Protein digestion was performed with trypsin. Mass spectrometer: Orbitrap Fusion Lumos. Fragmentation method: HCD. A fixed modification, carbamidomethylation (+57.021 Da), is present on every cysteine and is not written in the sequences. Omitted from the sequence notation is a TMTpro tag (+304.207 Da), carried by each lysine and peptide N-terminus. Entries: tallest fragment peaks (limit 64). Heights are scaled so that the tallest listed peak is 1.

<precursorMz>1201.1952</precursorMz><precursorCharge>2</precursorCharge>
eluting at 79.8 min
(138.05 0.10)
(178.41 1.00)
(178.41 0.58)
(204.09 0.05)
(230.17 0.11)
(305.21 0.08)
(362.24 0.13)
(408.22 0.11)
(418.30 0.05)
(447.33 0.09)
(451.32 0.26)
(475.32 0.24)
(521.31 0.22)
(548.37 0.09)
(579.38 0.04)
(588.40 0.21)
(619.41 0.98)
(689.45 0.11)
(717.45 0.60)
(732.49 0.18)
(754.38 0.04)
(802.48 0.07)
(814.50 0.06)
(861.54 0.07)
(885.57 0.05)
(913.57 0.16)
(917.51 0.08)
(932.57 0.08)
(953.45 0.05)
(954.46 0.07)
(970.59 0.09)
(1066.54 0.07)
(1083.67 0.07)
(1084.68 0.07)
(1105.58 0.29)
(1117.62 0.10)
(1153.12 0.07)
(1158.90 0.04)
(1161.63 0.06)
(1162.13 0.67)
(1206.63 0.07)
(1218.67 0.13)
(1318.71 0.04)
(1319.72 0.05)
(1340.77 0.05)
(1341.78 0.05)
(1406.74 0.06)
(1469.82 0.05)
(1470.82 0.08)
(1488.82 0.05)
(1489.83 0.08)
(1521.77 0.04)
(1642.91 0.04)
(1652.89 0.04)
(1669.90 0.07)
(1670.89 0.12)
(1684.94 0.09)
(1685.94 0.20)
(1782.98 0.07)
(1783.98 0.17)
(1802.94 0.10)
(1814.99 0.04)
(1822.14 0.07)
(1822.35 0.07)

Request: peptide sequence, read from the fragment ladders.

In neutral form, the 2+ precursor at m/z 1201.1952 has a mass of 2400.376 Da.

y series read C-terminus first; origin at water plus a proton (19.018):
y1 451.32: +432.30 = K(+304.21)
y3 619.41: +168.09 = tentatively A + P, order unknown
y4 732.49: +113.08 = L/I
y5 861.54: +129.05 = E
y6 932.57: +71.03 = A
y ion 1318.71: +386.14 = a stretch that the mass alone does not identify
y ion 1488.82: +170.11 = tentatively A + V, or G + L/I, order unknown
y ion 1684.94: +196.12 = tentatively P + V, order unknown
Remaining mass between the last y ion and MH+: 716.44 = a stretch that the mass alone does not identify

The b series goes from the N-terminus, and its starting value is a proton (1.007):
b1 362.24: +361.23 = G with the terminal +304.21
b2 475.32: +113.08 = L/I
b3 588.40: +113.08 = L/I
b4 717.45: +129.05 = E
b5 814.50: +97.05 = P
b6 913.57: +99.07 = V
b7 970.59: +57.02 = G
b8 1083.67: +113.08 = L/I
b10 1340.77: +257.10 = tentatively A + W, or C(+57.02) + P, or E + Q, order unknown
b11 1469.82: +129.05 = E
b13 1669.90: +200.08 = tentatively A + E, order unknown
b14 1782.98: +113.08 = L/I
Beyond the last b ion, up to the whole peptide (MH+, less water): 600.39 = a stretch that the mass alone does not identify

Result: GLLEPVGL(257.10 Da)EAEL(168.09 Da)K, incomplete where a mass is shown. Read L as L or I.

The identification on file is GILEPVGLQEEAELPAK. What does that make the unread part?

QE accounts for the 257.10 gap (calc. 257.101).
PA accounts for the 168.09 gap (calc. 168.090).
The peptide's calculated mass is 2400.376 Da.

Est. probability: 0.99
Fragment annotation: 619.41 is y3, 717.45 is b4, 451.32 is y1, 475.32 is b2, 588.40 is b3, 732.49 is y4, 913.57 is b6, 362.24 is b1, 1670.89 is b13 13C, 689.45 is a4, 970.59 is b7, 1684.94 is y13, 447.33 is a2, 1470.82 is y11-H2O, 1489.83 is y11 13C, 932.57 is y6, 305.21 is tag ion, 1084.68 is b8 13C, 1083.67 is b8, 861.54 is y5, 1782.98 is b14, 1669.90 is b13, 814.50 is b5, 1488.82 is y11, 1319.72 is y9 13C, 1341.78 is b10 13C, 1340.77 is b10, 1469.82 is b11, 885.57 is a6, 1318.71 is y9